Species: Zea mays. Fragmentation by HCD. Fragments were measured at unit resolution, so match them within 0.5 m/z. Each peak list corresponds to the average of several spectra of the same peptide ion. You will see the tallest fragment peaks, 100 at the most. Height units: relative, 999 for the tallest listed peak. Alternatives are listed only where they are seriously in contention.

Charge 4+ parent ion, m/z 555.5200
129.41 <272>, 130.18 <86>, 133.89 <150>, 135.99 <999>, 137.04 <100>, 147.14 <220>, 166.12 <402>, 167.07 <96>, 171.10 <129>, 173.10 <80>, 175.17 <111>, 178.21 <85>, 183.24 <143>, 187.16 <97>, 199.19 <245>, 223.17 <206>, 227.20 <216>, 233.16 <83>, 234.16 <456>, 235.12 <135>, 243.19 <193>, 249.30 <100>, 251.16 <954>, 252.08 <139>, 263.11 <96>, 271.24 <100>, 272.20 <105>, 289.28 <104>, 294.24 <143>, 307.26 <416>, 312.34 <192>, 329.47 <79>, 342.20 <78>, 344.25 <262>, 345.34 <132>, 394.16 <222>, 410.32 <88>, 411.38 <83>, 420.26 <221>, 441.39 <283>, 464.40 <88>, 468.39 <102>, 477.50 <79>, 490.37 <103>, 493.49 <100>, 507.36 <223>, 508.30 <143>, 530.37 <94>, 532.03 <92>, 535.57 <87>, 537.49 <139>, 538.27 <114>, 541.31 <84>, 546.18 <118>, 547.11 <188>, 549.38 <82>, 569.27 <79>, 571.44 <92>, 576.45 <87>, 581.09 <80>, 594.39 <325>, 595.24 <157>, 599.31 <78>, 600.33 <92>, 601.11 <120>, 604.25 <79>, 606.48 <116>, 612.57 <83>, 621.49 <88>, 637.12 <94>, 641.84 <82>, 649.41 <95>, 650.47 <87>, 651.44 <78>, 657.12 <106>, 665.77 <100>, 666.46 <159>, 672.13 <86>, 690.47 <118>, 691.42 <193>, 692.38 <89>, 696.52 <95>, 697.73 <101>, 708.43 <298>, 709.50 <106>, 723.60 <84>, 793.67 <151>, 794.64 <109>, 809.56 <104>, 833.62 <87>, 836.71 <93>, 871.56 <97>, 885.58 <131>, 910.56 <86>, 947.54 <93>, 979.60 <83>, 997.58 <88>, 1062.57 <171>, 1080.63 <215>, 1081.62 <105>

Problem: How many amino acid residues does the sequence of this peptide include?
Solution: It contains 19 residues.

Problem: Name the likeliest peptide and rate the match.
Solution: IHPLTSIHC[+57.0215]TSTYNSSLC[+57.0215]K
ID confidence: near certain, 99%

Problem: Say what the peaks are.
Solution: Imm-Y 135.99; b(2) 251.16; y(2) 307.26; y(5) 594.39; y(6) 708.43; y(4) 507.36; y(3) 420.26; y(1) 147.14; y(6)-17 691.42; y(5) isotope 595.24; y(6) isotope 709.50; y(7) or a(8) 871.56; b(6) 649.41; y(9)^2+ or b(9)^2+ 530.37; y(6)-17 isotope 692.38; a(6) 621.49; y(10)^2+ or b(10)^2+ 581.09